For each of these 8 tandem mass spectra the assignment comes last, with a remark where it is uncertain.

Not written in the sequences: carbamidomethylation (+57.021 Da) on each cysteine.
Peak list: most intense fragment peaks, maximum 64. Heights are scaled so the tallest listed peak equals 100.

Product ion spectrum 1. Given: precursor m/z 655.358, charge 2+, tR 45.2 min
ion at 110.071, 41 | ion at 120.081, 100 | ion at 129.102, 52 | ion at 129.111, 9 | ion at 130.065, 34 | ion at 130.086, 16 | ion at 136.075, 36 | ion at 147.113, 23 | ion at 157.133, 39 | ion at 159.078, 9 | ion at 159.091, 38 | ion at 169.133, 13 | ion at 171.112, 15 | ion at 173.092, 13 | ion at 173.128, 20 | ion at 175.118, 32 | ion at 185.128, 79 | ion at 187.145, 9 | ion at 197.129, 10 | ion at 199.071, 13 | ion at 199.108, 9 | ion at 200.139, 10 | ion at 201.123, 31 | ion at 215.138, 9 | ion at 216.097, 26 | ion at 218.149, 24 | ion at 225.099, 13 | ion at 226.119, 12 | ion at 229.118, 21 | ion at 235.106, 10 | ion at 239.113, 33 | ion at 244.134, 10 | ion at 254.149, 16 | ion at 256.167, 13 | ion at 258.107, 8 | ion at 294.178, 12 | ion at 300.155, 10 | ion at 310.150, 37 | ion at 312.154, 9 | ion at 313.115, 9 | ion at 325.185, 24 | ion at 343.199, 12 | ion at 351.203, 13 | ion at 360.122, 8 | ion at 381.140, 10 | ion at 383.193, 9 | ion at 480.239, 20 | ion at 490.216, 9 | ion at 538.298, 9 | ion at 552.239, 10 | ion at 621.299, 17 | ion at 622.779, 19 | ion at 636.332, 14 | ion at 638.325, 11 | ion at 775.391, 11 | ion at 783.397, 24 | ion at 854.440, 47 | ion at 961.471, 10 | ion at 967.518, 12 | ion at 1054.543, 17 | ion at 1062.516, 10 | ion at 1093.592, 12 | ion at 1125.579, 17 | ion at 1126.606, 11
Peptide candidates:
#1 LAASIAFK[Formyl]EGFK (prob. 90%)
Modifications: formylation on K8
Backbone bonds with an ion: 10 of 11
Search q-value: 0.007
Order taken from the database: L1-A2
Fragment annotation: {"120.081": "immonium F", "129.102": "y1-18", "130.086": "y1-17", "147.113": "y1", "157.133": "a2", "185.128": "b2", "256.167": "b3", "294.178": "y2", "325.185": "b4-18", "343.199": "b4", "351.203": "y3", "383.193": "y6-18^2", "480.239": "y4", "636.332": "y5", "783.397": "y6", "854.440": "y7", "967.518": "y8", "1054.543": "y9", "1125.579": "y10"}

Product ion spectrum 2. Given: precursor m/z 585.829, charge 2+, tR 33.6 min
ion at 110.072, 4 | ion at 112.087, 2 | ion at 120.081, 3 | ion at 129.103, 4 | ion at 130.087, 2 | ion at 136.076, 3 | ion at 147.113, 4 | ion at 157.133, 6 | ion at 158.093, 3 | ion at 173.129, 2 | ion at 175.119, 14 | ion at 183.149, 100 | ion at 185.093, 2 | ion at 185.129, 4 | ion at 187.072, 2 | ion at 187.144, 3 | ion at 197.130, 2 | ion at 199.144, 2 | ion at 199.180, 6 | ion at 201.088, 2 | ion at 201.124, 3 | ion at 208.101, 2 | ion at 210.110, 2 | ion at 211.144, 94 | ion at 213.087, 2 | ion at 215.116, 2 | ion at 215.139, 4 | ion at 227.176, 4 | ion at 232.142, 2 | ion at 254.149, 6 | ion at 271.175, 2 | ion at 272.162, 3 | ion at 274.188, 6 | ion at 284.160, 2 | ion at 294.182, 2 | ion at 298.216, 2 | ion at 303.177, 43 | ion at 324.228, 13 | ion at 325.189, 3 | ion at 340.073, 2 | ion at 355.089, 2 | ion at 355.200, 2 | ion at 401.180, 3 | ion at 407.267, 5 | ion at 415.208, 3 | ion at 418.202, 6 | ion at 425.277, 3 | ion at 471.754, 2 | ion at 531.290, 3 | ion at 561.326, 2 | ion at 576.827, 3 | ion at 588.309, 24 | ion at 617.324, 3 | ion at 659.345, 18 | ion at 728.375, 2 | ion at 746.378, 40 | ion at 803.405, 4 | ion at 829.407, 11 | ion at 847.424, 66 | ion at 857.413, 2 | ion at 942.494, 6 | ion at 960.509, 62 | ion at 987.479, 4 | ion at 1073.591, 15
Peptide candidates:
#1 PLLTSAGIDAGR (prob. 99%)
Modifications: none
Backbone bonds with an ion: 11 of 11
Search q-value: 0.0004
Order taken from the database: none
Fragment annotation: {"112.087": "immonium R-17", "158.093": "y1-17", "175.119": "y1", "183.149": "a2", "187.072": "int DA", "187.144": "int LT-28", "197.130": "int LT-18", "199.180": "int LL-28", "211.144": "b2", "215.116": "y2-17", "215.139": "int LT", "227.176": "int LL", "232.142": "y2", "303.177": "y3", "324.228": "b3", "401.180": "y4-17", "407.267": "b4-18", "415.208": "y9-18^2", "418.202": "y4", "425.277": "b4", "471.754": "y10-18^2", "531.290": "y5", "588.309": "y6", "659.345": "y7", "746.378": "y8", "829.407": "y9-18", "847.424": "y9", "942.494": "y10-18", "960.509": "y10", "1073.591": "y11"}

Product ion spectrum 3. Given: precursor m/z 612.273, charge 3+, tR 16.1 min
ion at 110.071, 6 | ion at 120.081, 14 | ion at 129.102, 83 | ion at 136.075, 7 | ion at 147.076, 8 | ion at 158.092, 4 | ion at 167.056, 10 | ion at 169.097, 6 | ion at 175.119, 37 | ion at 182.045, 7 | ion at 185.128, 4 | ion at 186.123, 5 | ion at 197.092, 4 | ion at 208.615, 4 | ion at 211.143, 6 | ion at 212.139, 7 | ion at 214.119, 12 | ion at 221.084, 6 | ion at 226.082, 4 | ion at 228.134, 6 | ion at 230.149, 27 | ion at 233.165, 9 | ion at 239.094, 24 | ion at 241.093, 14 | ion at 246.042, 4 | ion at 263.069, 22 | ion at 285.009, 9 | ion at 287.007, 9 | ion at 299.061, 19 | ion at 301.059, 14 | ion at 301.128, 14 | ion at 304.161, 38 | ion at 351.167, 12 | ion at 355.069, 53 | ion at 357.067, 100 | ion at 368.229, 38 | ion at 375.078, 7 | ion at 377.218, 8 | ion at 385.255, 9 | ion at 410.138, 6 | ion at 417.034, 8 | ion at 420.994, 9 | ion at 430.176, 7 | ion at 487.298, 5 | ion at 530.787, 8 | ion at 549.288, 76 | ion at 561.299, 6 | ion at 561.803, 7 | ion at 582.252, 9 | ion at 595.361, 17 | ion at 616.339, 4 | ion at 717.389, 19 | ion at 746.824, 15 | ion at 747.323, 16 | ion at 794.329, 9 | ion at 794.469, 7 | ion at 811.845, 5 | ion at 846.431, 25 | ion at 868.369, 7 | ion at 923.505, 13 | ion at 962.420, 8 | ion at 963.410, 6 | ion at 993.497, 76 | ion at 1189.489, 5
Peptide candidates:
#1 VNEPERNW[Oxidation]PDYDER (prob. 35%)
Fragment annotation: {"136.075": "immonium Y", "158.092": "y1-17", "175.119": "y1", "186.123": "a2", "197.092": "b2-17", "214.119": "b2", "304.161": "y2", "582.252": "y4", "746.824": "y11^2", "747.323": "y11^2 M+1", "794.329": "y6", "868.369": "y13^2"}

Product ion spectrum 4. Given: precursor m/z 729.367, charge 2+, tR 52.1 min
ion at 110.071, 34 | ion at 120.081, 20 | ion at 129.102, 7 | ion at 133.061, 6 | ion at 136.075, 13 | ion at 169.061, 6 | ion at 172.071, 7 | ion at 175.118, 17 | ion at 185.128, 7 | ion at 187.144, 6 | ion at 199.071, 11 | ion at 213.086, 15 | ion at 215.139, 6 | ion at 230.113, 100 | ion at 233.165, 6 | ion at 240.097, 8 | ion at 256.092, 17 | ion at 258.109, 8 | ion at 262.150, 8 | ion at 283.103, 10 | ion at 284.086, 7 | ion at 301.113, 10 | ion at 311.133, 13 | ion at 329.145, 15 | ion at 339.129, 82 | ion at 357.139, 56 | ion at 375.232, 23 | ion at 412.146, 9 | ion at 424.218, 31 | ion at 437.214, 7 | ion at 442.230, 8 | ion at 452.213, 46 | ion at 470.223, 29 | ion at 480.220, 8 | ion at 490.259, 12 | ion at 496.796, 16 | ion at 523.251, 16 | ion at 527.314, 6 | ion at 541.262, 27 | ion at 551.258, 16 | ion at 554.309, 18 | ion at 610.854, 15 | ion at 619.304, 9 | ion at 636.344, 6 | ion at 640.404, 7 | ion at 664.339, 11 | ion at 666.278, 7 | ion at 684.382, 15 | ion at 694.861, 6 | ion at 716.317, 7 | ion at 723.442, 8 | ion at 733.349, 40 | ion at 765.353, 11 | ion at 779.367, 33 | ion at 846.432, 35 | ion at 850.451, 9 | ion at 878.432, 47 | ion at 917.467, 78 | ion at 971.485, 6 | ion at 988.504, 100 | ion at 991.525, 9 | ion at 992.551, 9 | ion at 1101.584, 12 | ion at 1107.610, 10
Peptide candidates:
#1 TN[Ammonia-loss]GTIAALNEDLSR (prob. 70%)
Fragment annotation: {"175.118": "y1", "185.128": "int IA", "187.144": "int TI-28", "199.071": "b2", "215.139": "int TI", "256.092": "b3", "262.150": "y2", "329.145": "a4", "339.129": "b4-18", "357.139": "b4", "375.232": "y3", "442.230": "a5", "452.213": "b5-18", "470.223": "b5", "490.259": "y4", "523.251": "b6-18", "541.262": "b6", "619.304": "y5", "716.317": "y6-17", "733.349": "y6", "846.432": "y7", "917.467": "y8", "971.485": "y9-17", "988.504": "y9", "1101.584": "y10"}

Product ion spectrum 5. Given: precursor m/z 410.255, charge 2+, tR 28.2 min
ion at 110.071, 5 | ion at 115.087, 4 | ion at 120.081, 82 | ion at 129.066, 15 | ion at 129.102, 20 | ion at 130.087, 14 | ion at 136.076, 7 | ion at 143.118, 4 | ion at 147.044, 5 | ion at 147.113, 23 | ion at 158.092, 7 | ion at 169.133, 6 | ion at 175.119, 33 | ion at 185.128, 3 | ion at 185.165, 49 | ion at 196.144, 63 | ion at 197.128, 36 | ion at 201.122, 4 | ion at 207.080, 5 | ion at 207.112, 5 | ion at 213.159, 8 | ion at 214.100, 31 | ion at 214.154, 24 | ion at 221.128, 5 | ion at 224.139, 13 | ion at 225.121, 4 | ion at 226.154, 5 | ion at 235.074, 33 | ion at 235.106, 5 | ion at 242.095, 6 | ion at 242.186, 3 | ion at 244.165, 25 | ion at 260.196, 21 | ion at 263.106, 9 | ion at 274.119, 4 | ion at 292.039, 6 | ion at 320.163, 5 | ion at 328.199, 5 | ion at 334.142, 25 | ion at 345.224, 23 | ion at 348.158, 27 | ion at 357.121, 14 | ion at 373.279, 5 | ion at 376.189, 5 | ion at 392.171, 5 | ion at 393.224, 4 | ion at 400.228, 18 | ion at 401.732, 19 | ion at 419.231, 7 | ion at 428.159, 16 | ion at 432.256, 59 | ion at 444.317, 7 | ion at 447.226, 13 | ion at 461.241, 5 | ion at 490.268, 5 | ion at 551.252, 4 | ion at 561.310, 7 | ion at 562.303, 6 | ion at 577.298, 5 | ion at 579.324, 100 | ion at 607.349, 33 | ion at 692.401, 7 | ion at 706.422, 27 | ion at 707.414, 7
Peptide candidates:
#1 LVM[Dioxidation]AIIK (prob. 90%)
Modifications: dioxidation on M3
Backbone bonds with an ion: 6 of 6
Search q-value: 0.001
Order taken from the database: none
Fragment annotation: {"129.102": "y1-18", "130.087": "y1-17", "147.113": "y1", "185.165": "a2", "213.159": "b2", "242.186": "y2-18", "260.196": "y2", "373.279": "y3", "376.189": "b3", "419.231": "a4", "444.317": "y4", "447.226": "b4", "607.349": "y5", "706.422": "y6"}

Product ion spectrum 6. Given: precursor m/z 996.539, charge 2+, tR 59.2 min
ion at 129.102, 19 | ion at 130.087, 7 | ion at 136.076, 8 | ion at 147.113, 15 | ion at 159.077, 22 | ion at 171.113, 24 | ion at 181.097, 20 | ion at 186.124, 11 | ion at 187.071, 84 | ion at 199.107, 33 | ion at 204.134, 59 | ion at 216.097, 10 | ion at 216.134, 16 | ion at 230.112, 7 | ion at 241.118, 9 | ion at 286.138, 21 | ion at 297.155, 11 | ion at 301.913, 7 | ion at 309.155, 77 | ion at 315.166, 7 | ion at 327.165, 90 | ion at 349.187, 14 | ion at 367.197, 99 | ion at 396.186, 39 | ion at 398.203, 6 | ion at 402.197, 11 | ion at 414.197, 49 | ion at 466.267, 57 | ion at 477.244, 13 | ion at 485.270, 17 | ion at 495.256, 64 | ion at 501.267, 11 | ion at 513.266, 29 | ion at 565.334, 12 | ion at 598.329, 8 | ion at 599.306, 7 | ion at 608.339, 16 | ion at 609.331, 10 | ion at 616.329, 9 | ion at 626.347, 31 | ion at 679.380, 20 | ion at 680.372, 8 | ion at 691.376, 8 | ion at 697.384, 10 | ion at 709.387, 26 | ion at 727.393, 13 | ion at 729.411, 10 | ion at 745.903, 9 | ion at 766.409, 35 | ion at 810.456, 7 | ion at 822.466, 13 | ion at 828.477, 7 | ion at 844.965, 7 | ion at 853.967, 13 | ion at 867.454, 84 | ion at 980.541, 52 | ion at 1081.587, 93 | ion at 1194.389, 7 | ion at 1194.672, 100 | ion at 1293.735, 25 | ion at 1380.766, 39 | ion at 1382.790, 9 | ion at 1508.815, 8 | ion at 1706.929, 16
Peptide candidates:
#1 N[Deamidated]AVPTQSVLTITSNVVYGK (prob. 95%)
Modifications: deamidation on N1
Backbone bonds with an ion: 15 of 18
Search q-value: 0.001
Order taken from the database: N1-A2, P4-Q6
Fragment annotation: {"129.102": "y1-18", "130.087": "y1-17", "136.076": "immonium Y", "147.113": "y1", "159.077": "a2", "171.113": "int AV", "181.097": "int PT-18", "186.124": "y2-18", "187.071": "b2", "199.107": "int PT", "204.134": "y2", "216.097": "int QS", "230.112": "int TQ", "286.138": "b3", "297.155": "int QSV-18", "309.155": "int PTQ-18", "315.166": "int QSV", "327.165": "int PTQ", "349.187": "y3-18", "367.197": "y3", "402.197": "int TSNV", "414.197": "int PTQS", "466.267": "y4", "513.266": "int PTQSV", "565.334": "y5", "626.347": "int PTQSVL", "679.380": "y6", "766.409": "y7", "844.965": "y16-18^2", "853.967": "y16^2", "867.454": "y8", "980.541": "y9", "1081.587": "y10", "1194.672": "y11", "1293.735": "y12", "1380.766": "y13", "1706.929": "y16"}

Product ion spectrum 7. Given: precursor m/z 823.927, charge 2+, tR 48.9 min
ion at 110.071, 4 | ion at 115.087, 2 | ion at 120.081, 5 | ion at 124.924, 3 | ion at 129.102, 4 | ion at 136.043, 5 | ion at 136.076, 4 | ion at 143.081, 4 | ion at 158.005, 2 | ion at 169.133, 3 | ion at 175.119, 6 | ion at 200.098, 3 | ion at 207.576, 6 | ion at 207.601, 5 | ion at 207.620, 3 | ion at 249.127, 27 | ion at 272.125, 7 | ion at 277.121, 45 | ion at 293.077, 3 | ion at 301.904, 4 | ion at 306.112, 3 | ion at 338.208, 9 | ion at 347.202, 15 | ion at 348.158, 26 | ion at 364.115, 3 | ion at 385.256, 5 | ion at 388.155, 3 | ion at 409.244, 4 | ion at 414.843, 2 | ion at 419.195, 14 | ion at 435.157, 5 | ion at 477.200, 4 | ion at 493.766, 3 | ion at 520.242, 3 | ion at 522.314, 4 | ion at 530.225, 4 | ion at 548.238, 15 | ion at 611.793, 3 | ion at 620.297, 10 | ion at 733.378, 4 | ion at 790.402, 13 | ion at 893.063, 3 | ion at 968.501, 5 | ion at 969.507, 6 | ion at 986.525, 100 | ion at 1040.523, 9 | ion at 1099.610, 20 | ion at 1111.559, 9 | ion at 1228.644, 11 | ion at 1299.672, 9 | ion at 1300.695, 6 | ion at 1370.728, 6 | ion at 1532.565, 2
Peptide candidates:
#1 M[Dioxidation]LAAELPVGLGTDATR (prob. 90%)
Modifications: dioxidation on M1
Backbone bonds with an ion: 10 of 15
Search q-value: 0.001
Order taken from the database: M1-L2, P7-V8, G11-D13, A14-T15
Fragment annotation: {"115.087": "int AA-28", "136.043": "a1", "143.081": "int AA", "175.119": "y1", "249.127": "a2", "272.125": "int AAE", "277.121": "b2", "347.202": "y3", "348.158": "b3", "419.195": "b4", "493.766": "y10^2", "520.242": "a5", "530.225": "b5-18", "548.238": "b5", "620.297": "y6", "733.378": "y7", "790.402": "y8", "969.507": "y10-17", "986.525": "y10", "1099.610": "y11", "1228.644": "y12", "1370.728": "y14"}

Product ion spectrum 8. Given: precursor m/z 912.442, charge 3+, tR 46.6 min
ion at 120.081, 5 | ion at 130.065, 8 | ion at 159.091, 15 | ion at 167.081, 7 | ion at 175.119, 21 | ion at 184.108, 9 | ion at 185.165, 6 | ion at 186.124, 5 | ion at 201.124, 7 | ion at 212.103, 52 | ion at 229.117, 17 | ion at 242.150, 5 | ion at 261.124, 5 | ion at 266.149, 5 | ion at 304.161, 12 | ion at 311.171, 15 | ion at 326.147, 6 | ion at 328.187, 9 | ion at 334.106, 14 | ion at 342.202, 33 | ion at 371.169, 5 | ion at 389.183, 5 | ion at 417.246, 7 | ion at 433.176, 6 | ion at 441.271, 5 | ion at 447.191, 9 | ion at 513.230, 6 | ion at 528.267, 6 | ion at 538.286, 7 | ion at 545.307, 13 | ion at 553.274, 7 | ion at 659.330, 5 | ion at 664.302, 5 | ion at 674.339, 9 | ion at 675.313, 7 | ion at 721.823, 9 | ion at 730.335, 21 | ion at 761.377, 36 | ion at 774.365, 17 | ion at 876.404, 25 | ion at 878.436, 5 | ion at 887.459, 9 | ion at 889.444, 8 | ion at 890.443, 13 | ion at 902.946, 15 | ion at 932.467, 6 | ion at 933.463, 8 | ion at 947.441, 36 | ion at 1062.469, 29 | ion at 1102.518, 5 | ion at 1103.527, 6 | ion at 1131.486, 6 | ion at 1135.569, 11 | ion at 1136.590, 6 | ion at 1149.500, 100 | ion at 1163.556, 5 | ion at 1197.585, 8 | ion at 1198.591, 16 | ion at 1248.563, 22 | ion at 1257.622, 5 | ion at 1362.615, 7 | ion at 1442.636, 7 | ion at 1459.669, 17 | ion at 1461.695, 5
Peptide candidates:
#1 LDLVDAM[Oxidation]IQGADPKVSDSQSDQVER via the M+3 peak (prob. 75%)
Fragment annotation: {"175.119": "y1", "201.124": "a2", "229.117": "b2", "266.149": "y4^2", "304.161": "y2", "342.202": "b3", "441.271": "b4", "538.286": "b5-18", "774.365": "b7", "887.459": "b8"}

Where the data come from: The proteins were cleaved with trypsin. How were the spectra acquired? On Q Exactive, using HCD.